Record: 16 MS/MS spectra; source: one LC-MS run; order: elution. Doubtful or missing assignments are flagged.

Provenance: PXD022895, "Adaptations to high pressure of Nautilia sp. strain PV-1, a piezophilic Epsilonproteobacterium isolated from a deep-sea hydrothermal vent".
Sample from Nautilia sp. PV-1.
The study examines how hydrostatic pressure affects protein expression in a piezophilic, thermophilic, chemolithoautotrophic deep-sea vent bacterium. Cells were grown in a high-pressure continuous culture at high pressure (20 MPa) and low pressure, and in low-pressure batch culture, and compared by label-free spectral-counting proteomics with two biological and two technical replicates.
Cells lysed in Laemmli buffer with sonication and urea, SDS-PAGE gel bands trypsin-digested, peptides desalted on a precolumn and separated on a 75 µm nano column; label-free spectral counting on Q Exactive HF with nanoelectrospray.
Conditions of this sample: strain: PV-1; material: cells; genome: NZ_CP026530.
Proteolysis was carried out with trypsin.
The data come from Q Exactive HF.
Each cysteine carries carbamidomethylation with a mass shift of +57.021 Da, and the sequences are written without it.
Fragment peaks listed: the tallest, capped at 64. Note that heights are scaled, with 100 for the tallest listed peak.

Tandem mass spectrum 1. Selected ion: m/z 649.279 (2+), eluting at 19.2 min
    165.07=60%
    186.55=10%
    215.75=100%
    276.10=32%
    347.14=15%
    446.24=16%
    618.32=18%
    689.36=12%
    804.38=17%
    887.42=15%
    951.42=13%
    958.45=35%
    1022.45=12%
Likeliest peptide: M(ox)QAM(ox)DAATNNAK
Estimated confidence: high, 99%
Elemental formula: C49H84N16O21S2
Calculated mass: 1296.5438 Da
Peaks accounted for: 276.10 b2 | 347.14 b3 | 446.24 y4 | 618.32 y6 | 689.36 y7 | 804.38 y8 | 887.42 y9-CH4SO | 951.42 y9 | 958.45 y10-CH4SO | 1022.45 y10

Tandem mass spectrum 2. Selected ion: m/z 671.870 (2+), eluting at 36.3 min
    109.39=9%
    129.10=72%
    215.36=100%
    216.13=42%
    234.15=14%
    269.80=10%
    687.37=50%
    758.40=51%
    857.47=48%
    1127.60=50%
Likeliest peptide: SKGNVVAPQEVSK
Estimated confidence: fairly high, 90%
Elemental formula: C57H99N17O20
Calculated mass: 1341.7252 Da
Peaks accounted for: 129.10 y1-H2O | 216.13 b2 | 234.15 y2 | 687.37 y6 | 758.40 y7 | 857.47 y8 | 1127.60 y11

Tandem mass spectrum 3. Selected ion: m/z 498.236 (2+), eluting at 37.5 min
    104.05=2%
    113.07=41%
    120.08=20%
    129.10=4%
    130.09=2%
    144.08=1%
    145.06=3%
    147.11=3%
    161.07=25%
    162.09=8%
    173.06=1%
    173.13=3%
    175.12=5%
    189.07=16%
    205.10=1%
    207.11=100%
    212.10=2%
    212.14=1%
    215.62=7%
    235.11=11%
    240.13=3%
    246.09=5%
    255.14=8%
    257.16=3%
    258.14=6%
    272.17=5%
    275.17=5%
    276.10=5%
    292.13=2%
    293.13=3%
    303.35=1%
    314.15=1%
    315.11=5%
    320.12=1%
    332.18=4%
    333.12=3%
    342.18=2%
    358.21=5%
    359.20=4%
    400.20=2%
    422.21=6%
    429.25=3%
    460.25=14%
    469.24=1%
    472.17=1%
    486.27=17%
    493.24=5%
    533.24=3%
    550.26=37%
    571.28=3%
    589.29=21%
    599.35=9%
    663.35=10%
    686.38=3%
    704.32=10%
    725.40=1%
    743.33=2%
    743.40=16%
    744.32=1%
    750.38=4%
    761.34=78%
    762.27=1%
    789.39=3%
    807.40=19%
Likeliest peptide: GMGSIGAM(ox)QK
Estimated confidence: high, 99%
Elemental formula: C39H70N12O14S2
Calculated mass: 994.4576 Da
Peaks accounted for: 104.05 immonium M | 129.10 y1-H2O | 130.09 y1-NH3 | 147.11 y1 | 161.07 a2 | 189.07 b2 | 246.09 b3 | 257.16 y2-H2O | 258.14 y2-NH3 | 275.17 y2 | 276.10 internal MGS | 315.11 b4-H2O | 332.18 y6 2+ | 333.12 b4 | 358.21 y3-CH4SO | 422.21 y3 | 429.25 y4-CH4SO | 486.27 y5-CH4SO | 493.24 y4 | 533.24 y5-NH3 | 550.26 y5 | 599.35 y6-CH4SO | 663.35 y6 | 686.38 y7-CH4SO | 743.40 y8-CH4SO | 750.38 y7 | 789.39 y8-H2O | 807.40 y8
Likely co-fragmented peptide: SFGDETSPR, 2+, precursor 498.23. Ions: 175.12 y1 | 235.11 b2 | 272.17 y2 | 292.13 b3 | 359.20 y3 | 460.25 y4 | 589.29 y5 | 704.32 y6 | 761.34 y7

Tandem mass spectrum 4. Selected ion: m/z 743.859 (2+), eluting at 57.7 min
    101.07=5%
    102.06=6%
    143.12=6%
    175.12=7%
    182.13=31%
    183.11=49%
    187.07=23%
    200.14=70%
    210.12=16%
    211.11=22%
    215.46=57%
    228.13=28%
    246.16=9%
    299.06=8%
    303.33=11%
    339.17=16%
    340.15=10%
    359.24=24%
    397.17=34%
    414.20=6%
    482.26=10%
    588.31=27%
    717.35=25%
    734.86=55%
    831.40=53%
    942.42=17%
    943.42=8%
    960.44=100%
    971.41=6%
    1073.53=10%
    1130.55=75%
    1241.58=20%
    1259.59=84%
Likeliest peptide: QVEGIENENDLAR
Estimated confidence: high, 99%
Elemental formula: C60H99N19O25
Calculated mass: 1485.7059 Da
Peaks accounted for: 101.07 a1 | 102.06 immonium E | 175.12 y1 | 187.07 internal EG | 200.14 a2 | 210.12 b2-H2O | 211.11 b2-NH3 | 228.13 b2 | 246.16 y2 | 339.17 b3-H2O | 340.15 b3-NH3 | 359.24 y3 | 397.17 b4-NH3 | 414.20 b4 | 588.31 y5 | 717.35 y6 | 734.86 p-H2O 2+ | 831.40 y7 | 942.42 y8-H2O | 943.42 y8-NH3 | 960.44 y8 | 1073.53 y9 | 1130.55 y10 | 1241.58 b11 | 1259.59 y11

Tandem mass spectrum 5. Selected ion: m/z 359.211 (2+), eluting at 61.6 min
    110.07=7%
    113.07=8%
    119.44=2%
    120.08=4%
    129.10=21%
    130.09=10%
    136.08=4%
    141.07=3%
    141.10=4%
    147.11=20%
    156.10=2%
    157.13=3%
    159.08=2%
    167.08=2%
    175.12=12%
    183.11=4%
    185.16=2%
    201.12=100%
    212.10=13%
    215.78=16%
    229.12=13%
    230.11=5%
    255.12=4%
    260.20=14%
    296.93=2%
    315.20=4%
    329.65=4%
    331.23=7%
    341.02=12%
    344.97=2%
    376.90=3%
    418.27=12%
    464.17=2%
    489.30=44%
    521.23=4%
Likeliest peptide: DLASALK
Estimated confidence: medium, 75%
Next best: DLASAIK [very low, 25%]
Mass alone cannot separate the I and L versions.
Peaks accounted for, taking the likeliest candidate: 129.10 y1-H2O | 130.09 y1-NH3 | 141.07 internal AS-H2O | 147.11 y1 | 159.08 internal AS | 201.12 a2 | 212.10 internal ASA-H2O | 229.12 b2 | 230.11 internal ASA | 260.20 y2 | 331.23 y3 | 418.27 y4 | 489.30 y5

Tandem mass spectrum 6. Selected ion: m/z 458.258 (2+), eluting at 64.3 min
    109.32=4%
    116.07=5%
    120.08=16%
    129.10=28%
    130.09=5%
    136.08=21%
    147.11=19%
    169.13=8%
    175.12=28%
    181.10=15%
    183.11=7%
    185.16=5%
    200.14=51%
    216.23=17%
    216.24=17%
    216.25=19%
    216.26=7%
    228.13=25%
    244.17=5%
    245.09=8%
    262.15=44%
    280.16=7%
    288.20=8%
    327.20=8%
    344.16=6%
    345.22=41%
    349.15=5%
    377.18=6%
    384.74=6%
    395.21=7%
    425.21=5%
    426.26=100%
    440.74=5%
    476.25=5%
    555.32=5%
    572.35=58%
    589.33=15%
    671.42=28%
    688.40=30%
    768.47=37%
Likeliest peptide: M(ox)PVNIGIR
Estimated confidence: high, 99%
Elemental formula: C39H70N12O11S
Calculated mass: 914.5008 Da
Peaks accounted for: 175.12 y1 | 181.10 b2-CH4SO | 245.09 b2 | 280.16 b3-CH4SO | 288.20 y2 | 327.20 internal VNI | 344.16 b3 | 345.22 y3 | 384.74 y7 2+ | 426.26 p-CH4SO 2+ | 555.32 y5-NH3 | 572.35 y5 | 671.42 y6 | 768.47 y7

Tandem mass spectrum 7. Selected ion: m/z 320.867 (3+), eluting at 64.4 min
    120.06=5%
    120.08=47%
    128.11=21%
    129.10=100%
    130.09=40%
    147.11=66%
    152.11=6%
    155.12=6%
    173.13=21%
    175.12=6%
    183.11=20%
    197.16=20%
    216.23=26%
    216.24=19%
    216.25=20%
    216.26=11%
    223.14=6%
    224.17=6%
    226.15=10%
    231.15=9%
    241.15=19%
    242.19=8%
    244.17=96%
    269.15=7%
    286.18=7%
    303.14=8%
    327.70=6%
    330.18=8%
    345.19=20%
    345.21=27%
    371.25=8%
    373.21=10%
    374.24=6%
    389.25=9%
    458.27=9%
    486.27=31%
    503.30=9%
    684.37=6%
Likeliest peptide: KIFNLTPK
Estimated confidence: high, 99%
Elemental formula: C46H77N11O11
Calculated mass: 959.5804 Da
Peaks accounted for: 120.08 immonium F | 129.10 y1-H2O | 130.09 y1-NH3 | 147.11 y1 | 224.17 b2-H2O | 226.15 y2-H2O | 242.19 b2 | 244.17 y2 | 345.21 y3 | 371.25 b3-H2O | 389.25 b3 | 486.27 b4-NH3 | 503.30 b4

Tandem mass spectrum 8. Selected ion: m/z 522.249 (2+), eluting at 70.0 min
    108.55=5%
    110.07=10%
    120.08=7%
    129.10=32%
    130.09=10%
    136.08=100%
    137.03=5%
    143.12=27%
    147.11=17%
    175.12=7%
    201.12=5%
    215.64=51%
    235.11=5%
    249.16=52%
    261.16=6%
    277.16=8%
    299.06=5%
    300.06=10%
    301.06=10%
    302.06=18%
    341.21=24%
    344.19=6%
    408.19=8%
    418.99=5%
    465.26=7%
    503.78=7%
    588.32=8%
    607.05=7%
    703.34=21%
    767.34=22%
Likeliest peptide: YLDMIM(ox)NK
Estimated confidence: medium, 75%
Next best: YLDM(ox)IMNK [very low, 20%]
The site of the modification is ambiguous.
Peaks accounted for, taking the likeliest candidate: 129.10 y1-H2O | 130.09 y1-NH3 | 136.08 immonium Y | 147.11 y1 | 249.16 a2 | 261.16 y2 | 277.16 b2 | 344.19 y3-CH4SO | 408.19 y3 | 588.32 y5-CH4SO | 703.34 y6-CH4SO | 767.34 y6

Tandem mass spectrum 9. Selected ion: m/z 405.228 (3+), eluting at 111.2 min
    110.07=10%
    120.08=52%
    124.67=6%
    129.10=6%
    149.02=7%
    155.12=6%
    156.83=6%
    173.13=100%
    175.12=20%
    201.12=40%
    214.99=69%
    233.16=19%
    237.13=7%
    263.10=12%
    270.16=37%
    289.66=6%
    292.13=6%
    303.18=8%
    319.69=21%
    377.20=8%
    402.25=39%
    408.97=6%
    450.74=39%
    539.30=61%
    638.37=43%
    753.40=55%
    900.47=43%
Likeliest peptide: LSIFDVHVQR
Estimated confidence: high, 99%
Elemental formula: C55H88N16O15
Calculated mass: 1212.6615 Da
Peaks accounted for: 110.07 immonium H | 120.08 immonium F | 173.13 a2 | 175.12 y1 | 201.12 b2 | 237.13 internal VH | 263.10 internal FD | 270.16 y4 2+ | 303.18 y2 | 319.69 y5 2+ | 377.20 y6 2+ | 402.25 y3 | 450.74 y7 2+ | 539.30 y4 | 638.37 y5 | 753.40 y6 | 900.47 y7

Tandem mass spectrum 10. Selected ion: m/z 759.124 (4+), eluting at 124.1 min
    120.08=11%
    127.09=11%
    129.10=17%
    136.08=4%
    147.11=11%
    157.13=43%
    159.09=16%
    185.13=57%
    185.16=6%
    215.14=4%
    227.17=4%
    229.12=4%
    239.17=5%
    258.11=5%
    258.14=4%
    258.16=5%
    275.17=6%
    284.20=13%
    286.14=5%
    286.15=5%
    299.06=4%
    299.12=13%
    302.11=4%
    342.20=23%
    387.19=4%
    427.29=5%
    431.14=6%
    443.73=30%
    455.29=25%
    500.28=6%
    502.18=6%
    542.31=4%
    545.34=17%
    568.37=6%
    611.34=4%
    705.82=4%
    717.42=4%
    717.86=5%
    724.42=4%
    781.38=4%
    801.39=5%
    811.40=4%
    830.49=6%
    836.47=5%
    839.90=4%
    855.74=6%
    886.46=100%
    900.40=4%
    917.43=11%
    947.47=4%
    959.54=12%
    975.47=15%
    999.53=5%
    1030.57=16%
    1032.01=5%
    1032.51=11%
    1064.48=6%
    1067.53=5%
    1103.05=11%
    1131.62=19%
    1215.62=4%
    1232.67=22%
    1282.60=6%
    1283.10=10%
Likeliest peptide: ALVWDDEAALGSKYEEQEIPEDLREK
Estimated confidence: fairly high, 90%
Elemental formula: C133H205N33O48
Calculated mass: 3032.4615 Da
Peaks accounted for: 129.10 y1-H2O | 136.08 immonium Y | 147.11 y1 | 157.13 a2 | 159.09 immonium W | 185.13 b2 | 229.12 internal DL | 258.11 internal EQ | 258.14 y2-H2O | 258.16 internal VW-CO | 284.20 b3 | 286.15 internal VW | 302.11 internal WD | 431.14 internal DDEA | 443.73 y7 2+ | 500.28 y8 2+ | 545.34 y4 | 886.46 y7 | 900.40 b8 | 917.43 y23 3+ | 975.47 y16 2+ | 1032.01 y17 2+ | 1067.53 y18 2+ | 1103.05 y19 2+ | 1282.60 y22 2+ | 1283.10 y22 2+ iso1
Likely co-fragmented peptide: DGITTAEIQDTLIK, 2+, precursor 759.41. Ions: 286.14 b3 | 387.19 b4 | 717.42 y6 | 801.39 b8 | 830.49 y7 | 959.54 y8 | 1030.57 y9 | 1131.62 y10 | 1232.67 y11

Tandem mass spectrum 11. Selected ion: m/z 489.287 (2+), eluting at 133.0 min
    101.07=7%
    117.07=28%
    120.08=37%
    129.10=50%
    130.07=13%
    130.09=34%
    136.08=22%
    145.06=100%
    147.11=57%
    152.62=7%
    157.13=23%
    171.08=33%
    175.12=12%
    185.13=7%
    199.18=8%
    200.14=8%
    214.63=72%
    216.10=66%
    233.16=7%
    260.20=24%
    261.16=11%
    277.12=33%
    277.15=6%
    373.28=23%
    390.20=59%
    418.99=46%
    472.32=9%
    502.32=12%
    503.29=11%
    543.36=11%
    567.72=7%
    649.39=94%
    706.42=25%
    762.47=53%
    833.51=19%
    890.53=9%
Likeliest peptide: SGALFELLK
Estimated confidence: high, 99%
Elemental formula: C46H76N10O13
Calculated mass: 976.5593 Da
Peaks accounted for: 117.07 a2 | 120.08 immonium F | 129.10 y1-H2O | 130.09 y1-NH3 | 145.06 b2 | 147.11 y1 | 157.13 internal AL-CO | 185.13 internal AL | 216.10 b3 | 233.16 internal LF-CO | 260.20 y2 | 261.16 internal LF | 277.12 internal FE | 373.28 y3 | 390.20 internal LFE | 502.32 y4 | 503.29 internal LFEL | 649.39 y5 | 762.47 y6 | 833.51 y7 | 890.53 y8

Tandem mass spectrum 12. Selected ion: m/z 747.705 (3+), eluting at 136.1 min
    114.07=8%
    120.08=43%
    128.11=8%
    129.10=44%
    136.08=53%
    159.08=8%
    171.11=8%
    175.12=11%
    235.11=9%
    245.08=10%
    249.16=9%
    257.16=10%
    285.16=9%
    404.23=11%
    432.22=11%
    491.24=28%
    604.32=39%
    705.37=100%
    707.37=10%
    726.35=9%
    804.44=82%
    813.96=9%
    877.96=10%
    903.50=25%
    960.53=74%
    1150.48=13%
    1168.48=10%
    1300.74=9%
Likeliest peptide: GGGLFGSAEM(ox)TGSIGVVTINMAR
Estimated confidence: fairly high, 90%
Elemental formula: C94H157N27O32S2
Calculated mass: 2240.0929 Da
Peaks accounted for: 120.08 immonium F | 159.08 internal SA | 171.11 internal GL | 175.12 y1 | 257.16 a4 | 285.16 b4 | 404.23 a5 | 432.22 b5 | 491.24 y4 | 604.32 y5 | 705.37 y6 | 804.44 y7 | 903.50 y8 | 960.53 y9 | 1150.48 b13-H2O

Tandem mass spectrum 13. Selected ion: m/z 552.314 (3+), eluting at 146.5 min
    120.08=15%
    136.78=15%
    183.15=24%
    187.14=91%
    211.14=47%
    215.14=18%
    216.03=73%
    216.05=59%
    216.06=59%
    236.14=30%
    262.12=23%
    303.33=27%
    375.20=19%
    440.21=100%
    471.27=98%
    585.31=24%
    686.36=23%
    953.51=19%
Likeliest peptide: TIFNILGPLTNPAGAR
Estimated confidence: fairly high, 90%
Elemental formula: C75H123N21O21
Calculated mass: 1653.9202 Da
Peaks accounted for: 120.08 immonium F | 183.15 internal PL-CO | 187.14 a2 | 211.14 internal PL | 215.14 b2 | 236.14 y5 2+ | 262.12 internal FN | 375.20 internal IFN | 471.27 y5 | 585.31 y6 | 686.36 y7 | 953.51 y10

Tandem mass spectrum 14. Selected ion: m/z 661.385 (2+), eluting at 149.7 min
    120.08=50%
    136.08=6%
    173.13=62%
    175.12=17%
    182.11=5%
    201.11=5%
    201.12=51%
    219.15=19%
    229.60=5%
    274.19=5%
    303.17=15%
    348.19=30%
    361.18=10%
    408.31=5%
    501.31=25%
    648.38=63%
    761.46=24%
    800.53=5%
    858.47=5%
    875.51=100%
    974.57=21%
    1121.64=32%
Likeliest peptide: SIFVNIFGGIVR
Estimated confidence: high, 99%
Elemental formula: C63H100N16O15
Calculated mass: 1320.7554 Da
Peaks accounted for: 120.08 immonium F | 173.13 a2 | 175.12 y1 | 201.12 b2 | 274.19 y2 | 348.19 b3 | 361.18 internal FVN | 501.31 y5 | 648.38 y6 | 761.46 y7 | 858.47 y8-NH3 | 875.51 y8 | 974.57 y9 | 1121.64 y10

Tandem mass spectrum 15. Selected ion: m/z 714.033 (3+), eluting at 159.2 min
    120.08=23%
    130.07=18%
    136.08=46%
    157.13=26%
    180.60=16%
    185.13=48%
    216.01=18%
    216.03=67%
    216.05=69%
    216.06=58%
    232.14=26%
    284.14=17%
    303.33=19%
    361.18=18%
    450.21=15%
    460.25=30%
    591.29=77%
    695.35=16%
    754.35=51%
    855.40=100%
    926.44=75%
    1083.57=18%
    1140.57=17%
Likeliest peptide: ALIGFAGSPWTIATYMVEGR
Estimated confidence: fairly high, 90%
Elemental formula: C99H150N24O27S
Calculated mass: 2139.0823 Da
Peaks accounted for: 120.08 immonium F | 136.08 immonium Y | 157.13 a2 | 185.13 b2 | 232.14 y2 | 284.14 internal PW | 361.18 y3 | 460.25 y4 | 591.29 y5 | 754.35 y6 | 855.40 y7 | 926.44 y8 | 1140.57 y10

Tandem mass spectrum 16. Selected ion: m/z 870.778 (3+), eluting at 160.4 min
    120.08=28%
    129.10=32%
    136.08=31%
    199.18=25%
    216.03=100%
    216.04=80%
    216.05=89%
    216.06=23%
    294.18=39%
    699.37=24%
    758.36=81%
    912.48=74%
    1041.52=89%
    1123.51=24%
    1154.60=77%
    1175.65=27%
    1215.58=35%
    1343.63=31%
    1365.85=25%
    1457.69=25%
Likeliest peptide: NKDTGELIIDDEIIENVYEIFK
Estimated confidence: fairly high, 90%
Elemental formula: C117H184N26O41
Calculated mass: 2609.3112 Da
Peaks accounted for: 120.08 immonium F | 129.10 y1-H2O | 136.08 immonium Y | 294.18 y2 | 699.37 y5 | 758.36 b7 | 912.48 y7 | 1041.52 y8 | 1154.60 y9 | 1343.63 b12